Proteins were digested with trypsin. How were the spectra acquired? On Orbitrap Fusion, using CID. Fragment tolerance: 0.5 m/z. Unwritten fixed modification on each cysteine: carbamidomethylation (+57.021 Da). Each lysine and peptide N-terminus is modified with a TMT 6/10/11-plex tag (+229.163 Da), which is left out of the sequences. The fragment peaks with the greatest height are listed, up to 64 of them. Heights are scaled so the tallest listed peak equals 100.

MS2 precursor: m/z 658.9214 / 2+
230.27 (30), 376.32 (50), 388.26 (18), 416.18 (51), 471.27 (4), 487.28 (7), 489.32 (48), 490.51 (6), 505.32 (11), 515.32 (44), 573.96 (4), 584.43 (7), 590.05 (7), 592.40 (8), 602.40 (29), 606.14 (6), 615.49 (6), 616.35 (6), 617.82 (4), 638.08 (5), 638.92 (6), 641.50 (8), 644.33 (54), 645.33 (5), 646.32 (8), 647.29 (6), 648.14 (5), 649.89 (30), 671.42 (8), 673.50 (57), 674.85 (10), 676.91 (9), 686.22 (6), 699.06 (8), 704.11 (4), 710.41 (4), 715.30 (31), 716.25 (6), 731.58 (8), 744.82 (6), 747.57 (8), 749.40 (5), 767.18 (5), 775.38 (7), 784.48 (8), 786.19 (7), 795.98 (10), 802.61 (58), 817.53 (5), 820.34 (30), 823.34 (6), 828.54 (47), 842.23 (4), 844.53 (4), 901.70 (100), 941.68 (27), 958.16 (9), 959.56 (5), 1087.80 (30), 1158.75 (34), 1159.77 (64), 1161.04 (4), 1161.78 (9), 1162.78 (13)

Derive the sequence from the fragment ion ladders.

A neutral mass of 1315.828 Da follows from the precursor at m/z 658.9214 with charge 2+.

From the C-terminus, the y series, with water plus one proton (19.018) as its origin:
y1 376.32: +357.30 = K(+229.16)
y2 489.32: +113.00 = L/I
y3 602.40: +113.08 = L/I
y4 673.50: +71.10 = A
y5 802.61: +129.11 = E
y6 901.70: +99.09 = V
Spacing between the final y ion and MH+: 415.14 = W with the terminal +229.16

b series (read from the N-terminus; start 1.007, a proton):
b1 416.18: +415.17 = W with the terminal +229.16
b2 515.32: +99.14 = V
b3 644.33: +129.01 = E
b4 715.30: +70.97 = A
b5 828.54: +113.24 = L/I
b6 941.68: +113.14 = L/I
Whole peptide (MH+, less water) minus the last b ion: 357.14 = K(+229.16)

The peptide WVEALLK is the match, with a theoretical mass of 1315.827 Da. These steps cannot tell L from I.

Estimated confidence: 0.99
Annotation: y1 at 376.32, a1 at 388.26, b1 at 416.18, y2-H2O at 471.27, a2 at 487.28, y2 at 489.32, y2 iso1 at 490.51, b2 at 515.32, y3-H2O at 584.43, y3 at 602.40, a3 at 616.35, b3 at 644.33, b3 iso1 at 645.33, prec-H2O^2 at 649.89, y4 at 673.50, b4 at 715.30, b4 iso1 at 716.25, y5-H2O at 784.48, y5 at 802.61, b5 at 828.54, y6 at 901.70, b6 at 941.68